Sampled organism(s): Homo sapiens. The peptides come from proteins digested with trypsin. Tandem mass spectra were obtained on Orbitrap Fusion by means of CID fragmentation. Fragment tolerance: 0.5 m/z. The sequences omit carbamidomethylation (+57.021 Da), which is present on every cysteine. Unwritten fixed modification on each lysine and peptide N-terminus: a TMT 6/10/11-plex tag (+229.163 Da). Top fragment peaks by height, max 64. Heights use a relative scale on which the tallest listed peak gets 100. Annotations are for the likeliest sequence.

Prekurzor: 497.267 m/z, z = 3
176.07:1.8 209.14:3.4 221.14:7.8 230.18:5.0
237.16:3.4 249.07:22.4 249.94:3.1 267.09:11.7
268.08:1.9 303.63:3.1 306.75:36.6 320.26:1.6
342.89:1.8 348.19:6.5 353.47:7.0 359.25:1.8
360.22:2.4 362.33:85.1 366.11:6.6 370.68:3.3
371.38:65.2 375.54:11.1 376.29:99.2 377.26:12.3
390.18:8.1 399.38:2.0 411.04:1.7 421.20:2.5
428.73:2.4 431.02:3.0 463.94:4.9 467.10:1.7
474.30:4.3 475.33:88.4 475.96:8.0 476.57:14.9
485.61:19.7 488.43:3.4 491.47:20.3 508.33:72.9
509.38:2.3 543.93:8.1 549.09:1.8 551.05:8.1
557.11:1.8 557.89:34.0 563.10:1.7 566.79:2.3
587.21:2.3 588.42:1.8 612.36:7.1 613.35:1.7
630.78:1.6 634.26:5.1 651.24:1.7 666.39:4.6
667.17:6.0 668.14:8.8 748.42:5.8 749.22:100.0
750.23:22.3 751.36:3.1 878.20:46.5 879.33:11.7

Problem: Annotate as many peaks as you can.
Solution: 749.22 (b_4+), 376.29 (y_1+), 475.33 (y_2+), 362.33 (y_4-H2O++ or a_1+), 508.33 (b_6++), 371.38 (y_4++), 306.75 (y_3++), 557.89 (b_7++), 750.23 (b_4+ M+1), 491.47 (precursor-H2O+++), 377.26 (y_1+ M+1), 375.54 (b_4++), 390.18 (b_1+), 551.05 (y_7++), 612.36 (y_3+), 366.11 (b_4-H2O++), 634.26 (b_3+), 428.73 (y_5++), 613.35 (y_3+ M+1)

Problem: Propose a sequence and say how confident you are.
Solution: CPFDEHVK [confident]

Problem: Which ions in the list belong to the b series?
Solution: b1, b3, b4, b6 and b7.

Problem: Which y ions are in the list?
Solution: y1, y2, y3, y4, y5 and y7.

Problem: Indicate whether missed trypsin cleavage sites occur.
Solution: Missed cleavages: none.